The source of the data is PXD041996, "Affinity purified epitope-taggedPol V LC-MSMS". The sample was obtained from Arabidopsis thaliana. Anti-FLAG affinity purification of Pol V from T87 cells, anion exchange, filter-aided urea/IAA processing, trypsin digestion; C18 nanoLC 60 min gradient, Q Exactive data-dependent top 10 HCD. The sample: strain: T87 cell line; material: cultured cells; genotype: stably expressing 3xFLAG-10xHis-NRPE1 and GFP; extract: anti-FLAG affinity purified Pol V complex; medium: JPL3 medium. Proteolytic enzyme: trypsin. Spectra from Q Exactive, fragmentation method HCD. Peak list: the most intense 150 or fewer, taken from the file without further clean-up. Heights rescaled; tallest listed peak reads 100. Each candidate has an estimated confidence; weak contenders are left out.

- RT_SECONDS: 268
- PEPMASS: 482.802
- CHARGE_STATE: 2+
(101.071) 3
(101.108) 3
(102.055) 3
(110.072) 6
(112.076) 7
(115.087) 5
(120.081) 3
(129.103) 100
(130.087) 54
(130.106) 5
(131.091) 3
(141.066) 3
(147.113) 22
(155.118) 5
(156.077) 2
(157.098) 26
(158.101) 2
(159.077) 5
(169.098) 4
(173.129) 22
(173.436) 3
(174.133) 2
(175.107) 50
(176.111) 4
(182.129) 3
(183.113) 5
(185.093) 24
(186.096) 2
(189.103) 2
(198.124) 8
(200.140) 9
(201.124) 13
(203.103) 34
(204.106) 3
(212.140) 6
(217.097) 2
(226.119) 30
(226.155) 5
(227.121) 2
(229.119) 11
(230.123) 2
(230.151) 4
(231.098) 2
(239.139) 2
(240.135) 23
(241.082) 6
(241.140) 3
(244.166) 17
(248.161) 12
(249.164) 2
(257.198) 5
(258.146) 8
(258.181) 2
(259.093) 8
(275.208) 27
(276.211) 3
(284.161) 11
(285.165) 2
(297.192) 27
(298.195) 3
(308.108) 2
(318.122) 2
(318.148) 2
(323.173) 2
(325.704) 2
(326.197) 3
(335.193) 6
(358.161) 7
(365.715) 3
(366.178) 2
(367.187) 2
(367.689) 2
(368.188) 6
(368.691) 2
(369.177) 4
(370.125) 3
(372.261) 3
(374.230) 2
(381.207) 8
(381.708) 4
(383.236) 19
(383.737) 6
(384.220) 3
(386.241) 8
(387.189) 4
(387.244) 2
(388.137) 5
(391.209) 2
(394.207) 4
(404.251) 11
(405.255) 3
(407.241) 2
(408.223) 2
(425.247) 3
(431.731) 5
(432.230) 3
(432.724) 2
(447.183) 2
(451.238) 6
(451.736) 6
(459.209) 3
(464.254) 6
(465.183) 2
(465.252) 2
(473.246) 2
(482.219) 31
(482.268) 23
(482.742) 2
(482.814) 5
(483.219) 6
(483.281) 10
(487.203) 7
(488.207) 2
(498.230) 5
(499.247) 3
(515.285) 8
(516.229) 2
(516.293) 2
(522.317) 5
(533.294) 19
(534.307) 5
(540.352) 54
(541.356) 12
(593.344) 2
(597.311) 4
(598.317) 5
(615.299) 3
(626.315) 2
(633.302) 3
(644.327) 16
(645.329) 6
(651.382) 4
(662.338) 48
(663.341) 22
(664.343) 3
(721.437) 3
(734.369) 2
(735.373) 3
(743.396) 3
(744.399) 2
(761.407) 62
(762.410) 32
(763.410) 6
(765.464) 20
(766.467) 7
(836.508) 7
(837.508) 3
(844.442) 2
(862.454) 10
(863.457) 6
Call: KAPQPAKPK
ID confidence: 99%
Modifications: none | Formula: C44H77N13O11 | Precursor neutral mass: 963.589 Da | Order taken from the database: P5-A6
Interpreted peaks: 101.071 Imm-Q; 101.108 a1+; 129.103 y1-H2O+; 130.087 y1-NH3+; 130.106 y1-H2O+ M+1; 131.091 y1-NH3+ M+1; 147.113 y1+; 182.129 b2-H2O+; 183.113 b2-NH3+; 200.140 b2+; 226.155 y2-H2O+; 244.166 y2+; 297.192 b3+; 298.195 b3+ M+1; 323.173 int(PQP); 326.197 y6-NH3++; 372.261 y3+; 383.236 y7++; 383.737 y7++ M+1; 394.207 int(APQP); 407.241 b4-H2O+; 408.223 b4-NH3+; 425.247 b4+; 540.352 y5+; 541.356 y5+ M+1; 593.344 b6+; 651.382 y6-NH3+; 721.437 b7+; 765.464 y7+; 766.467 y7+ M+1; 836.508 y8+; 837.508 y8+ M+1